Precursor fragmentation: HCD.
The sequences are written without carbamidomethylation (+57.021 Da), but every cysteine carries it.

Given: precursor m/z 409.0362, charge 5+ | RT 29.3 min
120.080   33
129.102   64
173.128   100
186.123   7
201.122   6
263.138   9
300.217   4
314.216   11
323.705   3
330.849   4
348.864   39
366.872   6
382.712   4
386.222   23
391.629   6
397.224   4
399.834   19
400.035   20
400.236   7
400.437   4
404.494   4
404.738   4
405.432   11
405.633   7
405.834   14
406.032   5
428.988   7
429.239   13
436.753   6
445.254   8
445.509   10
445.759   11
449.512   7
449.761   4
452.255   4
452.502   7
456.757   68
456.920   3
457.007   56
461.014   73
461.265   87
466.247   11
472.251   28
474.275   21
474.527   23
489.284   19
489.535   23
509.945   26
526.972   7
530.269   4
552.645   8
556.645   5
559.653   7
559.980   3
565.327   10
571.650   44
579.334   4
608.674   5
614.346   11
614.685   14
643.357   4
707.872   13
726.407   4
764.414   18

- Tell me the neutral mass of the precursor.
  2040.145 Da, from (m/z − 1.00728) × 5.

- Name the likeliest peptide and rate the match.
  SIKGKLEEQRPERVKPF (secure)

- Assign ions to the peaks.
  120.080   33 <Imm-F>
129.102   64 <unknown>
173.128   100 <a2>
186.123   7 <unknown>
201.122   6 <b2>
263.138   9 <y2>
300.217   4 <unknown>
314.216   11 <int(KGK)>
323.705   3 <y5 2+>
330.849   4 <unknown>
348.864   39 <unknown>
366.872   6 <unknown>
382.712   4 <unknown>
386.222   23 <y9 3+>
391.629   6 <y16 5+>
397.224   4 <unknown>
399.834   19 <unknown>
400.035   20 <unknown>
400.236   7 <unknown>
400.437   4 <unknown>
404.494   4 <unknown>
404.738   4 <unknown>
405.432   11 <prec-H2O 5+>
405.633   7 <prec-NH3 5+>
405.834   14 <prec-NH3 5+ 13C>
406.032   5 <prec-NH3 5+ 13C2>
428.988   7 <unknown>
429.239   13 <y10 3+>
436.753   6 <y7 2+>
445.254   8 <unknown>
445.509   10 <unknown>
445.759   11 <unknown>
449.512   7 <unknown>
449.761   4 <unknown>
452.255   4 <unknown>
452.502   7 <unknown>
456.757   68 <unknown>
456.920   3 <unknown>
457.007   56 <unknown>
461.014   73 <unknown>
461.265   87 <unknown>
466.247   11 <unknown>
472.251   28 <y11 3+>
474.275   21 <unknown>
474.527   23 <unknown>
489.284   19 <unknown>
489.535   23 <unknown>
509.945   26 <y12 3+>
526.972   7 <unknown>
530.269   4 <unknown>
552.645   8 <y13 3+>
556.645   5 <unknown>
559.653   7 <unknown>
559.980   3 <unknown>
565.327   10 <unknown>
571.650   44 <y14 3+>
579.334   4 <unknown>
608.674   5 <unknown>
614.346   11 <y15 3+>
614.685   14 <y15 3+ 13C>
643.357   4 <y10 2+>
707.872   13 <y11 2+>
726.407   4 <unknown>
764.414   18 <y12 2+>